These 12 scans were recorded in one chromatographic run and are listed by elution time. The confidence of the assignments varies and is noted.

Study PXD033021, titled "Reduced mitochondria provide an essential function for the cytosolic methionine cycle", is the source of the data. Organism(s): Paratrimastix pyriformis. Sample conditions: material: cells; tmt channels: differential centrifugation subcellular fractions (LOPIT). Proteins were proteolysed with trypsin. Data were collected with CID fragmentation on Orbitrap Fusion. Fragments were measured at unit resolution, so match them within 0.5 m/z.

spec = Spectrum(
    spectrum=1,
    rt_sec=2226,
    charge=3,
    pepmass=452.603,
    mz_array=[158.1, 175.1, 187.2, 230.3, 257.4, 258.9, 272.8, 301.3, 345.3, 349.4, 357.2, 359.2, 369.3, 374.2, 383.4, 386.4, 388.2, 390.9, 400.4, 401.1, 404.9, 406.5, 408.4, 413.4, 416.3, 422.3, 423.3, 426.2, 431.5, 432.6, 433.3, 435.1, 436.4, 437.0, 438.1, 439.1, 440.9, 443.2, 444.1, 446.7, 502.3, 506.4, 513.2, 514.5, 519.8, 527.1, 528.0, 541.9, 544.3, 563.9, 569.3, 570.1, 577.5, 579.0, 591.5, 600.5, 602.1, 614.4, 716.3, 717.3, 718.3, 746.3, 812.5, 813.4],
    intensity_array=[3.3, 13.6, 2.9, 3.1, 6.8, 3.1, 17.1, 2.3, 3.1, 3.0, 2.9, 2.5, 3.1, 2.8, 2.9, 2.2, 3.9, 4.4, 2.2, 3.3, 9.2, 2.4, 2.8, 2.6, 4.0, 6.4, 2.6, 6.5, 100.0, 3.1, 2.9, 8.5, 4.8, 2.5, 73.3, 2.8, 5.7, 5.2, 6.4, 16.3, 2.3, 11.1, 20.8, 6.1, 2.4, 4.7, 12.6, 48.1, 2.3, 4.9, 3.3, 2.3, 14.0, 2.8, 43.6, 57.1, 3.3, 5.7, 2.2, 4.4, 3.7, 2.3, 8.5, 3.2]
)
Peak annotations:
- 175.1: y1
- 272.8: b3++
- 301.3: b1
- 345.3: y3
- 388.2: b2
- 416.3: y4
- 446.7: precursor-H2O+++
- 506.4: b8++
- 513.2: y5
- 528.0: y10++
- 541.9: b9++
- 544.3: b3
- 591.5: b10++
- 614.4: y6
- 812.5: y8
- 813.4: y8 isotope
Likeliest peptide: (tmt)-ASRPTTPAAVR
Confidence in the match: 95%
Elemental formula: C55[13C]4H103N18[15N]O17; Bond coverage: 9 of 10; Protein: Protein kinase domain-containing protein (PAPYR_4837, A0ABQ8UPN3); Protein positions: 464-474

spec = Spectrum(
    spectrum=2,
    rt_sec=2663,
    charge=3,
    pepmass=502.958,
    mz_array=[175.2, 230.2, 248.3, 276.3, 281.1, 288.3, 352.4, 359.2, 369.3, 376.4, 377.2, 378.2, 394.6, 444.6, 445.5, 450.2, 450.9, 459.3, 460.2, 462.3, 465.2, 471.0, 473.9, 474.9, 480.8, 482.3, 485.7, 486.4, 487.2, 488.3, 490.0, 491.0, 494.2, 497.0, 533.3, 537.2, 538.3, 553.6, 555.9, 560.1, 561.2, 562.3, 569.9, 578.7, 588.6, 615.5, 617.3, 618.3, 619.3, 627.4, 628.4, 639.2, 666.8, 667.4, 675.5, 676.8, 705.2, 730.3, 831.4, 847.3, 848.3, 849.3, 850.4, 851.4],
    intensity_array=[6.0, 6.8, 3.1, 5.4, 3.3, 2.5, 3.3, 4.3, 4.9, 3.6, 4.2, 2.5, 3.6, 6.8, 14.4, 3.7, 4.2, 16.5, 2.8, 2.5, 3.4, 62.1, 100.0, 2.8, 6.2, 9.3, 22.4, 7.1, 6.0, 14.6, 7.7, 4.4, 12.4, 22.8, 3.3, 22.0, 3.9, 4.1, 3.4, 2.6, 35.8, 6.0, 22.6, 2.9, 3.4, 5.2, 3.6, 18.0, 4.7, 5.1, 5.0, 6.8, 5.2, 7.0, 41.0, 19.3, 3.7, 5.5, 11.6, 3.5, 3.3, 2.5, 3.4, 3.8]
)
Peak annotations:
- 175.2: y1
- 369.3: y3
- 445.5: y8++
- 473.9: y9++
- 485.7: b7++
- 497.0: precursor-H2O+++
- 533.3: a3
- 537.2: y5
- 561.2: b3
- 562.3: b3 isotope
- 569.9: b9++
- 618.3: b4 or b10++
Likeliest peptide: (tmt)-TTEGPVRPAPPR
Confidence in the match: 80%

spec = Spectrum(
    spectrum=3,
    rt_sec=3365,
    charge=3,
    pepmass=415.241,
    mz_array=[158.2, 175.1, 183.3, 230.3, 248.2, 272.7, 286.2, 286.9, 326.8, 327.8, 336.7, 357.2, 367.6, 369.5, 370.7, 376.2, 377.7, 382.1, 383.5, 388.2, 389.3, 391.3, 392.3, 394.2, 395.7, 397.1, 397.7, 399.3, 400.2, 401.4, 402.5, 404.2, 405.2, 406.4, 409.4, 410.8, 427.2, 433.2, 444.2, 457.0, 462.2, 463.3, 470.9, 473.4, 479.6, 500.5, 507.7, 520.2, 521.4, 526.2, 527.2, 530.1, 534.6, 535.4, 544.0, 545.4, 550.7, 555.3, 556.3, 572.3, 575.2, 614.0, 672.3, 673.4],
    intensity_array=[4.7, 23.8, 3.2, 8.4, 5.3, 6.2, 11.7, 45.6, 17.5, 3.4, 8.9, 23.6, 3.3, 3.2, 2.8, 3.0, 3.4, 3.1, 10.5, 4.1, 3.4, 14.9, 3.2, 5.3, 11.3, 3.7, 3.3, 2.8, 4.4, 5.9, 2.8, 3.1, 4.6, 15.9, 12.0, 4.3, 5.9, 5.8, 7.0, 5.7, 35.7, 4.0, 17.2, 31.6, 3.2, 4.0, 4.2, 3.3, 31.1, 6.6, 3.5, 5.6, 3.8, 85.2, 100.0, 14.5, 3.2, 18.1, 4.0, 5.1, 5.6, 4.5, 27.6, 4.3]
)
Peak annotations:
- 175.1: y1
- 286.2: y2-H2O
- 286.9: b2++
- 336.7: y6++
- 391.3: y3
- 392.3: y3 isotope
- 409.4: precursor-H2O+++
- 462.2: y4
- 463.3: y4 isotope
- 470.9: b6++
- 535.4: b7++
- 555.3: b2-NH3
- 556.3: b2-NH3 isotope
- 572.3: b2
- 575.2: y5
- 672.3: y6
- 673.4: y6 isotope
Likeliest peptide: (tmt)-WRPLASER
Confidence in the match: 85%
Elemental formula: C53[13C]4H91N16[15N]O14; Bond coverage: 6 of 7; Protein: Transmembrane protein (PAPYR_715, A0ABQ8UUA0); Protein positions: 413-420

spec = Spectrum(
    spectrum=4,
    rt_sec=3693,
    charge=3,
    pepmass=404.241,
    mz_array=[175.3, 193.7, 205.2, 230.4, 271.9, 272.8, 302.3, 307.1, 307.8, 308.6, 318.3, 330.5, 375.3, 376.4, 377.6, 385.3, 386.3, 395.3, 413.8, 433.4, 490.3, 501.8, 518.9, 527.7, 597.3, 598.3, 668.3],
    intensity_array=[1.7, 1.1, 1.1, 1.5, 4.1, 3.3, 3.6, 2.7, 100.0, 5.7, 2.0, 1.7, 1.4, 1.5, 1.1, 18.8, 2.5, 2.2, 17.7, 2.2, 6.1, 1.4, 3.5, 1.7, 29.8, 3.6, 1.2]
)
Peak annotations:
- 307.8: b3++
- 385.3: y3
- 518.9: b7++
- 597.3: y5
- 598.3: y5 isotope
Likeliest peptide: (tmt)-RIDPDPLR
Confidence in the match: 70%

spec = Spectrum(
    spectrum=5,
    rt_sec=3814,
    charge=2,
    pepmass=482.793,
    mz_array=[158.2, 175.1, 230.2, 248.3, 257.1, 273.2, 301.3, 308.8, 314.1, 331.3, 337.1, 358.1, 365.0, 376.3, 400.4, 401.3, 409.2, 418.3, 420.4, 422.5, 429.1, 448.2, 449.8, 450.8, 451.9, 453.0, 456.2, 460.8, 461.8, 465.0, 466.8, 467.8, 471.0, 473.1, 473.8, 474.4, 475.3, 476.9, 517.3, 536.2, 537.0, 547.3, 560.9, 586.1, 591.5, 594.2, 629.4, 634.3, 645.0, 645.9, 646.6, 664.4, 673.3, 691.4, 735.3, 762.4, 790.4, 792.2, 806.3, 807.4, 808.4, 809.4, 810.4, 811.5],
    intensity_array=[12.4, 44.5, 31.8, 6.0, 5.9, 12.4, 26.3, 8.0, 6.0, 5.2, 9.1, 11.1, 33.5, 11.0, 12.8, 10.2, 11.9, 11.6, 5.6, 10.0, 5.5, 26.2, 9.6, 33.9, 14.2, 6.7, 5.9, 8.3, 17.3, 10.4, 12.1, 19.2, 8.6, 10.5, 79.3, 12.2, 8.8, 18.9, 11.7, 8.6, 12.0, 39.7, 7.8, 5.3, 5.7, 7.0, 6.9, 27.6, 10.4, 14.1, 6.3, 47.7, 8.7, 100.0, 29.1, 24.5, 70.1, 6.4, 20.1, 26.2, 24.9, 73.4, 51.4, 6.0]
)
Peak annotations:
- 175.1: y1
- 257.1: y2-NH3
- 273.2: a1
- 301.3: b1
- 314.1: y3-NH3
- 331.3: y3
- 418.3: y4
- 448.2: b2
- 473.8: precursor-H2O++
- 517.3: y5
- 547.3: b3
- 634.3: b4
- 664.4: y6
- 673.3: b5-H2O
- 691.4: b5
- 762.4: a6
- 790.4: b6
Likeliest peptide: (tmt)-AFVSGVR
Confidence in the match: 95%
Elemental formula: C41[13C]4H74N11[15N]O11; Bond coverage: 6 of 6; Protein: Uncharacterized protein (PAPYR_3669, A0ABQ8UM69); Protein positions: 201-207

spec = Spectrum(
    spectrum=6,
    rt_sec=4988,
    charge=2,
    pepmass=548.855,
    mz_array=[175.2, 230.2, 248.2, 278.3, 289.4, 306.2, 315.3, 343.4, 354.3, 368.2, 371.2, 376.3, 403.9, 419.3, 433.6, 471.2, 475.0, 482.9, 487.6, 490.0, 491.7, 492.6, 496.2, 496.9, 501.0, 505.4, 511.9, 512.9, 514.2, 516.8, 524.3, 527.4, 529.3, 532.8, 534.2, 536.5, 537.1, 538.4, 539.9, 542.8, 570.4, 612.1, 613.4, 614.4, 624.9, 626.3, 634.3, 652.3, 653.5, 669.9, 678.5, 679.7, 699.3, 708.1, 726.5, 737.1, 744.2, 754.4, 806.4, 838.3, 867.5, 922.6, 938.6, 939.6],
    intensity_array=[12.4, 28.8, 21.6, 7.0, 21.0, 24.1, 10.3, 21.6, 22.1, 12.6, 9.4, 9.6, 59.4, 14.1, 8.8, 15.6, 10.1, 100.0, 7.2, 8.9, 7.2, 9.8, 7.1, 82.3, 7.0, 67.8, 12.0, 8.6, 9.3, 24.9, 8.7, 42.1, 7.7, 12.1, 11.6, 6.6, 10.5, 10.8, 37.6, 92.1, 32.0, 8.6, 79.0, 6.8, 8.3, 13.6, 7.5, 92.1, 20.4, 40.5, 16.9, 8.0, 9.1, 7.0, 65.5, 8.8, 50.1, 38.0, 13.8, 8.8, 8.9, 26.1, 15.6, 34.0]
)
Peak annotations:
- 175.2: y1
- 278.3: y5++
- 315.3: a1
- 354.3: y3-NH3
- 371.2: y3
- 471.2: b2
- 524.3: b3-H2O
- 539.9: precursor-H2O++
- 613.4: b4
- 614.4: b4 isotope
- 626.3: y6
- 726.5: b5
- 754.4: y7
- 806.4: b6-NH3
- 922.6: b7
Likeliest peptide: (tmt)-IQAAIPVR
Confidence in the match: 85%
Elemental formula: C47[13C]4H90N13[15N]O12; Bond coverage: 6 of 7; Protein: Cilia- and flagella-associated protein 53 (PAPYR_8859, A0ABQ8UC68); Protein positions: 471-478

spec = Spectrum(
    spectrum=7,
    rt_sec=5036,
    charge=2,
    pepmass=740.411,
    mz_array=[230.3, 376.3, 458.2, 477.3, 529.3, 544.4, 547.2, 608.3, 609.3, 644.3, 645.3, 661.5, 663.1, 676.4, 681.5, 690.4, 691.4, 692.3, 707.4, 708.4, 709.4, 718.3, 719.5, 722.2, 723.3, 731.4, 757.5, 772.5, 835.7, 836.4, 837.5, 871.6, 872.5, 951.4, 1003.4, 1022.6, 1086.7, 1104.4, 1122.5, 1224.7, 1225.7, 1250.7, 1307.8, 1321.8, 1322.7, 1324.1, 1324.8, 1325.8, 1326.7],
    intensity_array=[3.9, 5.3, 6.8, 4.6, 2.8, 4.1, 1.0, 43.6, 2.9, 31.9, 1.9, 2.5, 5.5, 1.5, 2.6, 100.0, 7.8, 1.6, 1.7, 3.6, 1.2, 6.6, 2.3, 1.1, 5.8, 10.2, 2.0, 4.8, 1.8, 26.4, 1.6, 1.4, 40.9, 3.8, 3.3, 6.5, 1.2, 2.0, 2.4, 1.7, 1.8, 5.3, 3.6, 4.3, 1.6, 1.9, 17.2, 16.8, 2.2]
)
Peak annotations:
- 376.3: y1
- 458.2: b2
- 529.3: b3
- 644.3: b4
- 645.3: b4 isotope
- 723.3: y4
- 731.4: precursor-H2O++
- 757.5: b5
- 836.4: y5
- 837.5: y5 isotope
- 951.4: y6
- 1022.6: y7
- 1104.4: b8
Likeliest peptide: (tmt)-LDADLEAM(ox)K(tmt)
Confidence in the match: 70%

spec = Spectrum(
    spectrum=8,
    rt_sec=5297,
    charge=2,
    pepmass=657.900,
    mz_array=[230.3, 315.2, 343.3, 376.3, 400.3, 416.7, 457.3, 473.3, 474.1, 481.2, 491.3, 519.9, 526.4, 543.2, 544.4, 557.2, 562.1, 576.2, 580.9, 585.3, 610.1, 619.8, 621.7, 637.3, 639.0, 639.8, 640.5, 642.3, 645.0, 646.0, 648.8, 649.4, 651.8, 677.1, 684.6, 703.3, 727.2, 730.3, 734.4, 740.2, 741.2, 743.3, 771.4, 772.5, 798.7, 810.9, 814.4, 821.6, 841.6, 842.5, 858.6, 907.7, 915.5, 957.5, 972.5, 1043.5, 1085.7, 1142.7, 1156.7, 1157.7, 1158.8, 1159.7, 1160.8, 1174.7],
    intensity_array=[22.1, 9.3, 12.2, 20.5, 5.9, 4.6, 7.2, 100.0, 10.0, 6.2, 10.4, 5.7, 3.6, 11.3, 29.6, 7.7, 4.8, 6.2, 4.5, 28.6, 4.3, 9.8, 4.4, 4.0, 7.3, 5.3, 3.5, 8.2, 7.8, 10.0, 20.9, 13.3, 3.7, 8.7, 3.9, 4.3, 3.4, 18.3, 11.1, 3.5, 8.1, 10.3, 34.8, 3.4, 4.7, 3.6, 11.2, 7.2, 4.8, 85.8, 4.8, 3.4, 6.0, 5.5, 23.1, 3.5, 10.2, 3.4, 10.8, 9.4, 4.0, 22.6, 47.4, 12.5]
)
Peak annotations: none
Likeliest peptide: no reliable match

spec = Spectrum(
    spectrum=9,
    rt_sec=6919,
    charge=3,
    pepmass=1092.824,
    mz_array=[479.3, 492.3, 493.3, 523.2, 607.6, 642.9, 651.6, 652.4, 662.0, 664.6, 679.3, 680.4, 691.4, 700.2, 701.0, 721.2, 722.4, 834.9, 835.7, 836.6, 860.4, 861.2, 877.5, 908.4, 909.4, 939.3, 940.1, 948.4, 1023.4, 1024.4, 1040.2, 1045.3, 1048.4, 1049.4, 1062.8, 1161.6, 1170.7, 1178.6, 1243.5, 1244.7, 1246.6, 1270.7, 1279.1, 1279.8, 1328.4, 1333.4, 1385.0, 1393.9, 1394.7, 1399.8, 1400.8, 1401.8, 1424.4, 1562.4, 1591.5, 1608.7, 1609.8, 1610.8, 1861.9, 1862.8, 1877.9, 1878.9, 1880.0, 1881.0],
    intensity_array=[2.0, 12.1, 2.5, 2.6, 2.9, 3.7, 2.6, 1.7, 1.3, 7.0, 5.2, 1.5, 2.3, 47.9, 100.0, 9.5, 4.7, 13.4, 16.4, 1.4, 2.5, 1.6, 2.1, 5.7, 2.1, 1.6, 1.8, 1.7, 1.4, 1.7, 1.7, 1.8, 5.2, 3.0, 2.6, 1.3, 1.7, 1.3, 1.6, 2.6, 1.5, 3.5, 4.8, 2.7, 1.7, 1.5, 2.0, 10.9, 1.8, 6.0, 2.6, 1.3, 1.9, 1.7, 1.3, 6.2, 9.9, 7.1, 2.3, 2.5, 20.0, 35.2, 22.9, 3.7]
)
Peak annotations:
- 492.3: b2
- 493.3: b2 isotope
- 607.6: b10++
- 642.9: b11++
- 700.2: b12++
- 721.2: b5
- 834.9: b15++
- 860.4: b6-NH3
- 861.2: b6-NH3 isotope
- 877.5: b6
- 1048.4: y9
- 1049.4: y9 isotope
- 1399.8: b12
- 1400.8: b12 isotope
- 1608.7: y13
- 1877.9: y16
Likeliest peptide: (tmt)-FDGGDRPPAAADPGDWTC(cam)LGC(cam)GNNNWAR
Confidence in the match: 90%
Elemental formula: C136[13C]4H203N42[15N]O45S2; Bond coverage: 8 of 27; Protein: Transcription initiation factor TFIID subunit 15 (PAPYR_3551, A0ABQ8ULV8); Protein positions: 123-150

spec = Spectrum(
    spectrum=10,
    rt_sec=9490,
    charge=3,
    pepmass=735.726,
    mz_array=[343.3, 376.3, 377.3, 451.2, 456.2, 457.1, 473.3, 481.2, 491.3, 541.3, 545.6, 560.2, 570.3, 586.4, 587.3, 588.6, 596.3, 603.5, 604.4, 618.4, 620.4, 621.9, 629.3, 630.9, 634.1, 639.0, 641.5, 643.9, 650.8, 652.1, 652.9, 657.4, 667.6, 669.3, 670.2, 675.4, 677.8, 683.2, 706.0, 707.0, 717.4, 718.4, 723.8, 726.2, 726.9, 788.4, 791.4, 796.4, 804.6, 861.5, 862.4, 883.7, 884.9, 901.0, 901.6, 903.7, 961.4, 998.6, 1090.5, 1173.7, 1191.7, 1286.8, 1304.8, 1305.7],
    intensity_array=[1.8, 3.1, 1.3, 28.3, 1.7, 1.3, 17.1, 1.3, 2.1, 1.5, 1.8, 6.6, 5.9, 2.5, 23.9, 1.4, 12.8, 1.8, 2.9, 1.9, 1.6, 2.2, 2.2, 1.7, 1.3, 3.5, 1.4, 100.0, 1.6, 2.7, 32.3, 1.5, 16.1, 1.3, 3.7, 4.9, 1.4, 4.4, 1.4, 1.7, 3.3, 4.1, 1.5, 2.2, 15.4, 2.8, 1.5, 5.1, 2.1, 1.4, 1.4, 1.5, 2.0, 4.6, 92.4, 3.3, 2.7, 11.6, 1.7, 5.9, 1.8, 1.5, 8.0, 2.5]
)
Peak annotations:
- 451.2: y8++
- 587.3: b8-H2O++
- 596.3: b8++
- 643.9: b9-H2O++
- 652.9: b9++
- 804.6: y7
- 901.6: y8
- 961.4: b6
- 1173.7: b8-H2O
- 1304.8: b9
- 1305.7: b9 isotope
Likeliest peptide: (tmt)-LWDFAVETIPPSMNSLR
Confidence in the match: 99%
Elemental formula: C98[13C]4H158N23[15N]O28S; Bond coverage: 4 of 16; Protein: Actin-binding protein F (PAPYR_115, A0ABQ8UXR4); Protein positions: 278-294

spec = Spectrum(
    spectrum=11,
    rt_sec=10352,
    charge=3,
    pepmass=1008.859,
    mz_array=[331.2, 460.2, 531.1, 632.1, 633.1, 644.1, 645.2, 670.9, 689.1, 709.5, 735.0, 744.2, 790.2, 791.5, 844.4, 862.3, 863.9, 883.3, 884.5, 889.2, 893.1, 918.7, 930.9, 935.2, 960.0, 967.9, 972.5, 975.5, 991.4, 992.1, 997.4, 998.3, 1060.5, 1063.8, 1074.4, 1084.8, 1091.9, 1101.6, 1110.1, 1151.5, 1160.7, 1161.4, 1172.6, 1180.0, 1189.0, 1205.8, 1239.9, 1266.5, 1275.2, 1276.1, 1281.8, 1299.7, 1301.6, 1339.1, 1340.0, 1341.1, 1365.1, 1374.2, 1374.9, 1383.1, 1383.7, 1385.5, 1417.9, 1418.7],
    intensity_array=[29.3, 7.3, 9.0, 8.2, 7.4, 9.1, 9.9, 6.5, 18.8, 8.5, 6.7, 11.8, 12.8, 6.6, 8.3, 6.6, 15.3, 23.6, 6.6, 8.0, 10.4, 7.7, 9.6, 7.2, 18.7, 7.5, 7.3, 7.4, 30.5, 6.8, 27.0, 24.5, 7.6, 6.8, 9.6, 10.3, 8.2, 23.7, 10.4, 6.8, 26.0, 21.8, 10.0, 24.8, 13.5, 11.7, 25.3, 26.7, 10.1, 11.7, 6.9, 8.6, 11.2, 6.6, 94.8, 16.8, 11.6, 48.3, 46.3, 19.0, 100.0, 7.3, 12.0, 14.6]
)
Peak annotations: none
Likeliest peptide: unidentified

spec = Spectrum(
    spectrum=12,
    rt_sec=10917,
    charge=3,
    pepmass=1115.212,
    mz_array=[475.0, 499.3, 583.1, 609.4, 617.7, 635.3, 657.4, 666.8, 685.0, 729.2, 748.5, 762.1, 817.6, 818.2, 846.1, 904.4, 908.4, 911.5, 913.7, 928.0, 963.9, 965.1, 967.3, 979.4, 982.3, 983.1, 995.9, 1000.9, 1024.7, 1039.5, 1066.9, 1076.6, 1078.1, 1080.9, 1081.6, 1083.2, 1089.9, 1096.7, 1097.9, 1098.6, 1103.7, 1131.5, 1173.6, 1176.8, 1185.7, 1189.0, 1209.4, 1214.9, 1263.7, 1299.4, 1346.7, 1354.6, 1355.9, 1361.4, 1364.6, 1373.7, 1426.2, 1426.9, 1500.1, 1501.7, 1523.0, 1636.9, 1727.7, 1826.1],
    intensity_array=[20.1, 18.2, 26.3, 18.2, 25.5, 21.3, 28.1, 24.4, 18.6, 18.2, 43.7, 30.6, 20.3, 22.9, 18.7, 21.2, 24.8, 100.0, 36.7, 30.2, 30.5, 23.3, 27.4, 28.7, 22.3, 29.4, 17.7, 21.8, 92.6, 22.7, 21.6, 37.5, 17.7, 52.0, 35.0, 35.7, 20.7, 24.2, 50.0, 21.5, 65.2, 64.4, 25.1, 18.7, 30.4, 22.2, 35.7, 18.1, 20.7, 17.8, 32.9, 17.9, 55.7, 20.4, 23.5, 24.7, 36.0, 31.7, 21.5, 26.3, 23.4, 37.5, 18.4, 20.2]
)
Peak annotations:
- 635.3: y6
- 748.5: y7
- 818.2: y17-H2O++ or b12++
- 911.5: y8
- 982.3: y9
- 995.9: b17++
- 1080.9: b19++
- 1131.5: b20++
- 1354.6: y13
Likeliest peptide: (tmt)-LSESIEC(cam)DVC(cam)VIGGGIAGLTTAYLC(cam)AGDGR
Confidence in the match: 90%
Elemental formula: C137[13C]4H232N37[15N]O49S3; Bond coverage: 7 of 29; Protein: FAD-dependent oxidoreductase (PAPYR_1887, A0ABQ8UW21); Protein positions: 223-252